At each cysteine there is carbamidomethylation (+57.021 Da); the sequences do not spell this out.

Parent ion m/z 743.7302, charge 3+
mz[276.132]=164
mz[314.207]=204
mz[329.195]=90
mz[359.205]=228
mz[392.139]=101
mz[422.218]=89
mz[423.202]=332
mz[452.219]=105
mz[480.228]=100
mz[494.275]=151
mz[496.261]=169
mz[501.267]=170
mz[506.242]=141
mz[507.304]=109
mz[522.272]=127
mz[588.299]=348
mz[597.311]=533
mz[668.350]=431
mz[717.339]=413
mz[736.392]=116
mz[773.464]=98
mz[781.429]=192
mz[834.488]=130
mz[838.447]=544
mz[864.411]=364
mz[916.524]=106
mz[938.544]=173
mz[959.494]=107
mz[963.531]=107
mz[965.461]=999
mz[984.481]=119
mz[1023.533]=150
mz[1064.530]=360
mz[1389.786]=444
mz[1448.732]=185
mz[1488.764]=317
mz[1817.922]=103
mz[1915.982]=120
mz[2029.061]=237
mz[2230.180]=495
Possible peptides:
1) SLLVQGHVEELWGLATHPSR [secure]
PTMs: none
Chemical formula: C100H157N29O29
Calculated mass: 2228.1702 Da
Intensity explained: 37%
Bond coverage: 10 of 19
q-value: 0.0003
Neutral mass: 2228.169 Da
Cleavage: one end was not made by the enzyme
Labelled peaks: b3 = 314.207, y3 = 359.205, internal VQGH = 422.218, internal GHVE = 423.202, y4 = 496.261, y5 = 597.311, y6 = 668.350, y7 = 781.429, b8 = 834.488, y8 = 838.447, b9 = 963.531, b13 = 1448.732, y17 = 1915.982, y18 = 2029.061

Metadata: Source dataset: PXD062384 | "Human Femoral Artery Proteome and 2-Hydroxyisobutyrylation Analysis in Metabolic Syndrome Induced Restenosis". This one is from Homo sapiens. Peptides were produced with trypsin as the protease. The instrument in this experiment was timsTOF Pro. Processing: isotope clusters collapsed and converted to charge 1; other peaks left as measured.